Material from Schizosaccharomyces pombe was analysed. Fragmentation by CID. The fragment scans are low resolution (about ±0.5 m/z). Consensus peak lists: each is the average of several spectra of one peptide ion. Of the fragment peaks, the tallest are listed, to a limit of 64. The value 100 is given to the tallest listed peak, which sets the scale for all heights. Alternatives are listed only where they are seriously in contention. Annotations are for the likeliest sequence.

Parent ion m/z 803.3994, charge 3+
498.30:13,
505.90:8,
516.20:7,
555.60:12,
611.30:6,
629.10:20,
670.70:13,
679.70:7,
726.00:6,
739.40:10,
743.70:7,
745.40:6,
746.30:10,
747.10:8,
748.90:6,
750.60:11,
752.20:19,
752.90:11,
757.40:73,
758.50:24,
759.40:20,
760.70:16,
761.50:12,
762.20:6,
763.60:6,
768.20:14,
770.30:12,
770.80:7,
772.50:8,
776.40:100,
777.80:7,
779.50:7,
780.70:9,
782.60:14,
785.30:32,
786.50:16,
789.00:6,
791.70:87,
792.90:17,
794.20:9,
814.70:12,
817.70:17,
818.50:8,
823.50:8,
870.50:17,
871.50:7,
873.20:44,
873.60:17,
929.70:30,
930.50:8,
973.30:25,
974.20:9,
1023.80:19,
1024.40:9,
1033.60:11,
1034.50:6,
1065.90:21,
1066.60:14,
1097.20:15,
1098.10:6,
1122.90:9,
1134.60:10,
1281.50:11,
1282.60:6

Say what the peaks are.
757.40 y7, 870.50 y8 +L, 1033.60 y9 +Y, 1134.60 y10 +T, 1281.50 y11 +M(ox), 823.50 y14^2+ +QHV, 873.20 y15^2+ +V, 929.70 y16^2+ +L, 973.30 y17^2+ +S, 1023.80 y18^2+ +T, 1097.20 y19^2+ +M(ox), 763.60 b7, 770.30 b13^2+, 739.40 y7-H2O, 745.40 b7-H2O, 746.30 b7-NH3, 758.50 y7 M+1, 871.50 y8 M+1, 1034.50 y9 M+1, 1282.60 y11 M+1

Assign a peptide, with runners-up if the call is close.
{"QSM(ox)TSLVQHVM(ox)TYLPGIDDLK": "99%"}